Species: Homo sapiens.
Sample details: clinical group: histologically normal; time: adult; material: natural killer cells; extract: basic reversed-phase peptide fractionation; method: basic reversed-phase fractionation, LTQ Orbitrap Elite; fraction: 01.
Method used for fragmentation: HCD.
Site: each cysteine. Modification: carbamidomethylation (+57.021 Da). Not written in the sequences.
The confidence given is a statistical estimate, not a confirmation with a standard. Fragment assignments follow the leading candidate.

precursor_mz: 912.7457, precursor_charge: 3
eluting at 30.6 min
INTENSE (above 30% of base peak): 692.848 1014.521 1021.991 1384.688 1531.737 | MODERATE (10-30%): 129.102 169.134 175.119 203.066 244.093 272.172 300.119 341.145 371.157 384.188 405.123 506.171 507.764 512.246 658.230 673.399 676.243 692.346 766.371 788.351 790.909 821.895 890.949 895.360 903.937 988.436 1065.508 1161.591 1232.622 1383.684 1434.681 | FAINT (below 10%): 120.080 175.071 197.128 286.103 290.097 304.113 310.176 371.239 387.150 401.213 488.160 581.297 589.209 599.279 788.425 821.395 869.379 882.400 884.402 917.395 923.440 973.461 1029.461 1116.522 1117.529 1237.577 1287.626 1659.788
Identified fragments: 175.119: y1 +R, 272.172: y2 +P, 371.239: y3 +V, 673.399: y6 +SSK, 788.425: y7 +D, 1014.521: y9 +PE, 507.764: y9 2+, 1161.591: y10 +F, 581.297: y10 2+, 1232.622: y11 +A, 1434.681: y13 +SD, 1531.737: y14 +P, 766.371: y14 2+, 1659.788: y15 +Q, 973.461: y18 2+ +TGQ, 1021.991: y19 2+ +P, 1065.508: y20 2+ +S, 203.066: b2 +SD, 290.097: b3 +S, 405.123: b4 +D, 506.171: b5 +T, 821.395: y15-H2O 2+, 821.895: y15-NH3 2+, 488.160: b5-H2O, 589.209: b6-H2O, 676.243: b7-H2O, 175.071: a2, 169.134: internal VP-CO, 197.128: internal VP, 286.103: internal SDT-H2O, 300.119: internal PSD, 304.113: internal SDT, 371.157: internal PSDA, 384.188: internal PTGQ, 512.246: internal PTGQQ, 120.080: Imm-F
What it could be:
- SDSDTTSPTGQQPSDAFPEDSSKVPR: 99%
PTMs: none; Elemental formula: C112H174N32O48; Precursor error: -0.2 ppm; Bonds covered: 18 of 25; Species: Homo sapiens; Stretches of unproven order: S1-D2, T9-Q11, S14-D15, P18-E19, S21-K23